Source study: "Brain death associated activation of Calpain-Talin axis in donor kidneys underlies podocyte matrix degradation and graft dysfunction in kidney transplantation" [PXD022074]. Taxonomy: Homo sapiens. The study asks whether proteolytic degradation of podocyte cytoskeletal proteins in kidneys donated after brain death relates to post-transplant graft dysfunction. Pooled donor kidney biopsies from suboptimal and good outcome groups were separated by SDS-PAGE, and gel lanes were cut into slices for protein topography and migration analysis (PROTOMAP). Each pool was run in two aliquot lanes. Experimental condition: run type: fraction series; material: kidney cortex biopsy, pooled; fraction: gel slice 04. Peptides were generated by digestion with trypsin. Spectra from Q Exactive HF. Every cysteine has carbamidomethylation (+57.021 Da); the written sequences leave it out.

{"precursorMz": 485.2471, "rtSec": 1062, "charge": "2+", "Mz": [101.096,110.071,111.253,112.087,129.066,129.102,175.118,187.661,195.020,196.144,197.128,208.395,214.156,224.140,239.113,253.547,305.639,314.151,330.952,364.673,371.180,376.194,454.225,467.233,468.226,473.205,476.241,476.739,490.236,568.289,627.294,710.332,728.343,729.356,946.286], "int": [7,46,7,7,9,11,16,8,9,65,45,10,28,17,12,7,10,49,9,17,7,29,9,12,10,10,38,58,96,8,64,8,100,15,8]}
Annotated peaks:
| m/z | ion |
|---|---|
| 175.118 | y1 |
| 376.194 | y3 |
| 490.236 | y4 |
| 627.294 | y5 |
| 314.151 | y5^2 |
| 728.343 | y6 |
| 364.673 | y6^2 |
| 473.205 | y4-17 |
| 305.639 | y5-17^2 |
| 710.332 | y6-18 |
| 224.140 | b2-18 |
| 214.156 | a2 |
| 476.241 | p-18^2 |
| 239.113 | internal-TH |
| 110.071 | H immonium |
| 112.087 | R-17 immonium |
Top candidate: QLTHNSNR
Match confidence: confident
Monoisotopic mass: 968.4788 Da; Intensity explained: 64%; Bonds covered: 5 of 7; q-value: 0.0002; Protein match: Unconventional myosin-VIIb (MYO7B, Q6PIF6)